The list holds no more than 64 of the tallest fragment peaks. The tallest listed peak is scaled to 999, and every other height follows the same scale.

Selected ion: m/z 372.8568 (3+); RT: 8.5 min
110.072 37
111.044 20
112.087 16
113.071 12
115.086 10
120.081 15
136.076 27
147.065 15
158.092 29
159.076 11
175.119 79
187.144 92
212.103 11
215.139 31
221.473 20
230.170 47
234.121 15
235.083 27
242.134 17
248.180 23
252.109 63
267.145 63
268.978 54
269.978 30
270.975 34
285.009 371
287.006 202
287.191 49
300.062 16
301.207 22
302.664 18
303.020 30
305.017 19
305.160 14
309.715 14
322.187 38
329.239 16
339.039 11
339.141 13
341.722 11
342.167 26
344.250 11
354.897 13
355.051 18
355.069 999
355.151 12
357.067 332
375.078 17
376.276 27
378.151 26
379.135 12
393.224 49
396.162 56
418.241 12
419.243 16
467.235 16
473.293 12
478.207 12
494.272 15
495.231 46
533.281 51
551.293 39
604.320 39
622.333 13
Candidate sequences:
* NHSGVAGTAFR (prob. 99%)
PTMs: none; Elemental formula: C47H73N17O15; Share of listed intensity explained: 22%; Bond coverage: 9 of 10; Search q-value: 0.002
Ions assigned: H immonium (110.07), R-NH3 immonium (112.09), F immonium (120.08), y(1)-NH3+ (158.09), y(1)+ (175.12), b(2)-NH3+ (235.08), b(2)+ (252.11), y(5)-H2O++ (267.15), y(6)-H2O++ (302.66), y(2)-NH3+ (305.16), y(2)+ (322.19), b(3)+ (339.14), b(4)-H2O+ (378.15), b(4)-NH3+ (379.14), y(3)+ (393.22), b(4)+ (396.16), a(5)+ (467.24), b(5)-NH3+ (478.21), y(4)+ (494.27), b(5)+ (495.23), y(5)-H2O+ (533.28), y(5)+ (551.29), y(6)-H2O+ (604.32), y(6)+ (622.33)

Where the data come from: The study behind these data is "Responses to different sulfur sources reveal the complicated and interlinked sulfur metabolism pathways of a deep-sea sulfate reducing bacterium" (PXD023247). Species of origin: Oceanidesulfovibrio marinus. Cleaved with trypsin. Tandem mass spectra were obtained on Q Exactive Plus by means of HCD fragmentation.